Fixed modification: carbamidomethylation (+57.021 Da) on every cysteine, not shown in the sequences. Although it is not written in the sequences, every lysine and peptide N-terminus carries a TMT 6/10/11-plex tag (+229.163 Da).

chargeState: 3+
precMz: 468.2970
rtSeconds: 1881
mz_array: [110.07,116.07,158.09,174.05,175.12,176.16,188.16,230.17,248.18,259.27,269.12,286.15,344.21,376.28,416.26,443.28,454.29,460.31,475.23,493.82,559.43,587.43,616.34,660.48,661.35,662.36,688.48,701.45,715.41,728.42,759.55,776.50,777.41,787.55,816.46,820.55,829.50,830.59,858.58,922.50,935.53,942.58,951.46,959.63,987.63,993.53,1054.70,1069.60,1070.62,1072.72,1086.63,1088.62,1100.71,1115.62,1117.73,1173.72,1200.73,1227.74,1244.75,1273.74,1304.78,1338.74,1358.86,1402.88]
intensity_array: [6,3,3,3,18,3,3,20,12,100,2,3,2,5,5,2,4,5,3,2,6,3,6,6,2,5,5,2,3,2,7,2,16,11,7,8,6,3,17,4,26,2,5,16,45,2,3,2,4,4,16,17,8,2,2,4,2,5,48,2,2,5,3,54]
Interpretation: KTVAELQR (firm)
Mods: only the fixed ones | Elemental formula: C56[13C]8H113N15[15N]2O17 | Mass error: -1.3 ppm | Explained intensity: 42% | Bond coverage: 7 of 7 | From protein: Putative phosphatase YkrA (ykrA, Q45494) | Neutral mass: 1401.869 Da | Order not fixed by the main ion series: none
Peaks accounted for: y1 (175.12) | y3 (416.26) | y5 (616.34) | y6 (715.41) | y7 (816.46) | b1 (587.43) | b2 (688.48) | b3 (787.55) | b4 (858.58) | b5 (987.63) | b6 (1100.71) | y1-NH3 (158.09) | y2-NH3 (286.15) | a1 (559.43) | a2 (660.48) | a3 (759.55) | a4 (830.59) | a5 (959.63) | a6 (1072.72) | parent (1402.88) | whole tag (230.17)

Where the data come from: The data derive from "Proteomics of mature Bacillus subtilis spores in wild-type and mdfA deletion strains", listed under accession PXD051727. Sample organism: Bacillus subtilis PY79. Recorded for this sample: strain: PY79; material: mature spores; extract: high pH reversed-phase peptide fraction; fraction: 6. Digestion was done with trypsin. Instrument: Orbitrap Fusion.